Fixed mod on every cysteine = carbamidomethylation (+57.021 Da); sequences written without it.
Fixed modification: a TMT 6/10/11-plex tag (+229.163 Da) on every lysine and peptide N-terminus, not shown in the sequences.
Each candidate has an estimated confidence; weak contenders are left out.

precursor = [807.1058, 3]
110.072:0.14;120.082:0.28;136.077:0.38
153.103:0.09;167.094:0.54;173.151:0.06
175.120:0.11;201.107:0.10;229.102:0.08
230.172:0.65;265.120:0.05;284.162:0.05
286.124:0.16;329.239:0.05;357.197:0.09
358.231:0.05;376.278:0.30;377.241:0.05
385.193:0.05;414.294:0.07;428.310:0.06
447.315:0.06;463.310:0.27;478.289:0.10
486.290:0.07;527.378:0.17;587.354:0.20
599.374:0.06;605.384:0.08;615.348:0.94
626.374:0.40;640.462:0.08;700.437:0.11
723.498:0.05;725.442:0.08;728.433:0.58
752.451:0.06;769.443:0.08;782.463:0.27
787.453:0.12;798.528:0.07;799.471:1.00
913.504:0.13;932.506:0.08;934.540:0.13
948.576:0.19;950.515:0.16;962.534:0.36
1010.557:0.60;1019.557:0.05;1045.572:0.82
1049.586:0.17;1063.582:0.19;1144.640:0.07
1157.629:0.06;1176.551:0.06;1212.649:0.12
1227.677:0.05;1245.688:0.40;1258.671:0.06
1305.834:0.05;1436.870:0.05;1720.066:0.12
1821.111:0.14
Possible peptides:
1. VVVITGFQGIDDDGNITTLGR (0.90)
Modifications: only the fixed ones
Calculated mass: 2418.2957 Da
Mass error: -0.1 ppm
Bonds covered: 7 of 20
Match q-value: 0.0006
Protein: Aspartokinase (lysC, Q0KCA5)
Protein positions: 130-150
Species: Cupriavidus necator
Stretches of unproven order: T5-G6, F7-I10, D11-G20
Ions assigned:
ion	m/z
immonium F	120.082
y1	175.120
cleaved tag	230.172
b1	329.239
b2	428.310
b3	527.378
b4	640.462
b5-H2O	723.498
b6	798.528
y11	1176.551

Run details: Material from Cupriavidus necator H16 was analysed. Cells lysed in urea or heated over a 30–100 °C gradient then lysed; tryptic digestion, TMT-10plex labelling for thermal profiling; nano-LC C18, 300 min gradient; Q Exactive positive mode, top-12 DDA HCD; MaxQuant search. Digestion of the proteins employed trypsin. Instrument used: Q Exactive. The software merged each recognised isotope cluster into one peak at charge 1.